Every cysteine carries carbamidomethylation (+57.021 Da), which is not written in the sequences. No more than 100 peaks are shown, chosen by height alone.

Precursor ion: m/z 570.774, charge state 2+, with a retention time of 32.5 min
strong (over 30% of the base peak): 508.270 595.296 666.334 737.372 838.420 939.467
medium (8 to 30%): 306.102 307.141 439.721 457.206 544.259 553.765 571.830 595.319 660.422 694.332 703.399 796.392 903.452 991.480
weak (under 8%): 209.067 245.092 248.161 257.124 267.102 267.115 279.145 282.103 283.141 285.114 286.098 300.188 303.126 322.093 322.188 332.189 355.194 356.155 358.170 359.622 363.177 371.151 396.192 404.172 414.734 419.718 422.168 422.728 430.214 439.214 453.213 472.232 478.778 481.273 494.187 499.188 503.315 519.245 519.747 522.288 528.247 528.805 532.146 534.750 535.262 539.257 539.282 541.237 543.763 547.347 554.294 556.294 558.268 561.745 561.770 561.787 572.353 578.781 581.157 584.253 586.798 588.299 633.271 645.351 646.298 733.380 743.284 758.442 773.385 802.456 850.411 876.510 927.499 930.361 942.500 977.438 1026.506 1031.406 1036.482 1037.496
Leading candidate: NSTTAASWFR (near certain)
Mods: none; Chemical formula: C50H73N15O16; Calculated mass: 1139.5360 Da; Share of listed intensity explained: 50%; Cleavages seen: 8 of 9; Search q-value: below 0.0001; Protein: Localization factor PodJL (podJ, B8GXA0); Protein positions: 813-822; Order taken from the database: F9-R10
Fragment ions: 666.33 is y5; 838.42 is y7; 595.30 is y4; 939.47 is y8; 737.37 is y6; 508.27 is y3; 457.21 is b5-H2O; 561.77 is precursor-H2O++; 285.11 is b3-H2O; 528.25 is b6-H2O; 322.19 is y2; 286.10 is b3-NH3; 419.72 is y7++; 303.13 is b3; 1026.51 is y9; 404.17 is b4; 633.27 is b7

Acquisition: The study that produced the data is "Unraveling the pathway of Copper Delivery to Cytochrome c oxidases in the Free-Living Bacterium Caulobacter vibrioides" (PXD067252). The sample under study is from Caulobacter vibrioides NA1000. Digested with trypsin. For these measurements the instrument was timsTOF Pro.